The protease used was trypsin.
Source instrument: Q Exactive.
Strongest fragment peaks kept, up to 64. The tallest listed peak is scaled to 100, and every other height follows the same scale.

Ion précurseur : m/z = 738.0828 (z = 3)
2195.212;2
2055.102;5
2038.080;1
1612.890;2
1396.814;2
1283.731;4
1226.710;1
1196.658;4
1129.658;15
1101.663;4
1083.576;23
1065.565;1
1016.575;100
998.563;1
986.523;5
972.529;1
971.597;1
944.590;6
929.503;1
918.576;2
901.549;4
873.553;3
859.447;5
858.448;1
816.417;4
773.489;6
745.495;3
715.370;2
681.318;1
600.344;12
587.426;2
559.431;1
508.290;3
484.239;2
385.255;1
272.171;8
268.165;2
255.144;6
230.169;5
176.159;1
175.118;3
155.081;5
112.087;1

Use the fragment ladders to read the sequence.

The precursor has m/z 738.0828 and charge 3+, which gives a neutral mass of 2211.227 Da.

y ions: C-terminus first, starting mass water plus a proton (19.018):
y1 175.118: +156.100 = R
y2 272.171: +97.053 = P
y3 385.255: +113.084 = L/I
y5 600.344: +215.089 = possibly N + T, or Q + S (order not shown)
y6 715.370: +115.026 = D
y7 816.417: +101.047 = T
y8 929.503: +113.086 = L/I
y9 986.523: +57.020 = G
y10 1083.576: +97.053 = P
y11 1196.658: +113.082 = L/I
Subtracting the last y ion from MH+: 1015.58 = unidentified residues

b fragments, read from the N-terminus, starting with one proton (1.007):
b1 587.426: +586.419 = K(+229.16) with the terminal +229.16
b(n) 773.489: +186.063 = possibly W, or A + D, or E + G (order not shown)
b(n) 901.549: +128.060 = Q
b(n) 1016.575: +115.026 = D
b(n) 1129.658: +113.083 = L/I
b(n) 1226.710: +97.052 = P
b(n) 1283.731: +57.021 = G
b(n) 1396.814: +113.083 = L/I
b(n) 1612.890: +216.076 = possibly D + T, or E + S (order not shown)

Combined: [TMT6plex]-K[TMT6plex][gap 186.063]QDLPGLTD[gap 215.089]LPR. These steps give only the mass of each gap. Leu and Ile weigh the same, so both are written L.

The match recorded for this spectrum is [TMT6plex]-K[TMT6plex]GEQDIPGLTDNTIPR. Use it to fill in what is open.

Gap 186.063 -> GE (186.064)
Gap 215.089 -> NT (215.091)
Whole peptide: calculated 2211.226 Da, measured 2211.227.

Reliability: firm, 99%
Identified fragments:
175.118 → y1
272.171 → y2
385.255 → y3
600.344 → y5
715.370 → y6
816.417 → y7
929.503 → y8
986.523 → y9
1083.576 → y10
1196.658 → y11
587.426 → b1
773.489 → b3
901.549 → b4
1016.575 → b5
1129.658 → b6
1226.710 → b7
1283.731 → b8
1396.814 → b9
1612.890 → b11
255.144 → y2-NH3
1065.565 → y10-H2O
998.563 → b5-H2O
559.431 → a1
745.495 → a3
873.553 → a4
1101.663 → a6
155.081 → int(PG)
268.165 → int(IPG)
484.239 → int(PGLTD)
112.087 → immonium R-NH3
230.169 → intact tag